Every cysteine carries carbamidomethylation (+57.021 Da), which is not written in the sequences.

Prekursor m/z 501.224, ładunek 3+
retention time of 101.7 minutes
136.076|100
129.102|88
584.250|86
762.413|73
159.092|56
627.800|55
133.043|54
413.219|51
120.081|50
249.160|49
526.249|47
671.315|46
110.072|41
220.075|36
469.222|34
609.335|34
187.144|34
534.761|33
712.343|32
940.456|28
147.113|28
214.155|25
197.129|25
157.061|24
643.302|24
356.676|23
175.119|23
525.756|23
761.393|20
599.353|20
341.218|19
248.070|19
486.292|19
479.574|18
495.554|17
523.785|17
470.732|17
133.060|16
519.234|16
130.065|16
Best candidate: CSWQDLKDYMR (prob. 0.75); CSWQDLKDFM(ox)R (prob. 0.15)
More than one peptide fits the precursor and some of the fragments.
Precursor neutral mass: 1500.650 Da
Fragment assignments (best match): imm(Y) at 136.076; y_4 at 584.250; imm(W) at 159.092; y_9²⁺ at 627.800; a_1 at 133.043; y_6²⁺ at 413.219; y_8-NH3²⁺ at 526.249; y_10²⁺ at 671.315; a_2 at 220.075; y_3 at 469.222; y_8²⁺ at 534.761; y_5 at 712.343; y_7 at 940.456; y_5²⁺ at 356.676; y_1 at 175.119; y_8-H2O²⁺ at 525.756; b_2 at 248.070; y_7²⁺ at 470.732

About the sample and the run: The sample analysed here came from Homo sapiens. Fragmentation used: HCD.